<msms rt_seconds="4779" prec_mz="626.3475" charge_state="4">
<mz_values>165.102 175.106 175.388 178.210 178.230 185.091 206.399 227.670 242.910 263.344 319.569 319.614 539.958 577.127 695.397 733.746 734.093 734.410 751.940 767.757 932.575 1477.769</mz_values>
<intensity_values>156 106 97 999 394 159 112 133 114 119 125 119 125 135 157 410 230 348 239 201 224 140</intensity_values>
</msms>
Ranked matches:
  TTTPQQTK[GG]ITQDIFQQLLKR (confidence 60%)
Identified fragments:
ion	m/z
a2	175.106
b2-H2O	185.091
y11++	695.397
y17+++	733.746
y12++	751.940
y7	932.575

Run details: The sample under study is from Homo sapiens. Experimental condition: strain: HEK293T; material: cells; genotype: mysterin RING finger and ATPase mutant (H4014N/K2426A/K2775A) overexpression; extract: K-ε-GG ubiquitin remnant peptide enrichment. Cleavage enzyme: trypsin. MS/MS on Orbitrap Fusion Lumos, fragmentation by HCD.